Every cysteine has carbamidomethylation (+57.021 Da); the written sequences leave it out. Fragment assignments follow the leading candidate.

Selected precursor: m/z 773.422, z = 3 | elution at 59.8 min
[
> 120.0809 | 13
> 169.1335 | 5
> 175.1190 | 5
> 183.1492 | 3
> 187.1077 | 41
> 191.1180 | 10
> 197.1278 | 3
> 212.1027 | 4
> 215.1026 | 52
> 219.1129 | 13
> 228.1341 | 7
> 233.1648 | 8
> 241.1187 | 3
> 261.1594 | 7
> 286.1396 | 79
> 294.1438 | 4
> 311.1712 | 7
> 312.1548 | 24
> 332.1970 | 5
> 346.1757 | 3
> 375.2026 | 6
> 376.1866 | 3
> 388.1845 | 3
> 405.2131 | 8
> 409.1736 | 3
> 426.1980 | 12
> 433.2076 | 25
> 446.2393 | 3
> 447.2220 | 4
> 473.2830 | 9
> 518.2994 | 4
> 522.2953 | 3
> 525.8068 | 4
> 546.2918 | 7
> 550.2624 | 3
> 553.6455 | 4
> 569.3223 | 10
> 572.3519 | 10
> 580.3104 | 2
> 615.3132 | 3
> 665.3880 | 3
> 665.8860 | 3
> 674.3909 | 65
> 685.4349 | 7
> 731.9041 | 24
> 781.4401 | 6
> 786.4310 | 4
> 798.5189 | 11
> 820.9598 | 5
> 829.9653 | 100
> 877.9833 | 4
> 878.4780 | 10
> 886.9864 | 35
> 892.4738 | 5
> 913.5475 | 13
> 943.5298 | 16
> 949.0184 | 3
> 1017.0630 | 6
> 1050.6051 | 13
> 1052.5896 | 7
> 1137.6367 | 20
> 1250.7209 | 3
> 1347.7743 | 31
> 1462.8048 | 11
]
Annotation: immonium F 120.0809, internal-PV-CO 169.1335, y1 175.1190, a2 187.1077, internal-AF-CO 191.1180, internal-PV 197.1278, internal-NP 212.1027, b2 215.1026, internal-AF 219.1129, internal-LN 228.1341, internal-FL-CO 233.1648, internal-FL 261.1594, b3 286.1396, internal-NPV 311.1712, internal-PVD 312.1548, internal-AFL 332.1970, internal-FLN 375.2026, a4 405.2131, internal-NPVD 426.1980, b4 433.2076, internal-AFLN 446.2393, y4 473.2830, a5 518.2994, internal-PVDPI 522.2953, y9++ 525.8068, b5 546.2918, internal-PISHD 550.2624, y10++ 569.3223, y5 572.3519, y12-H2O++ 665.3880, y12-H2O++ isotope 665.8860, y12++ 674.3909, y6 685.4349, y13++ 731.9041, y14++ 781.4401, y7 798.5189, y15-H2O++ 820.9598, y15++ 829.9653, y16-H2O++ 877.9833, y16-NH3++ 878.4780, y16++ 886.9864, y8 913.5475, y17++ 943.5298, y18++ 1017.0630, y9 1050.6051, y19++ 1052.5896, y10 1137.6367, y11 1250.7209, y12 1347.7743, y13 1462.8048
Ranked matches:
1. DVAFLNPVDPISHDLLVNLAR	99%
Chemical formula: C105H168N28O31; Cleavages seen: 17 of 20; Neutral mass: 2317.244 Da

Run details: Conditions of this sample: run type: standard. Fragmentation = HCD. Material: synthetic peptides.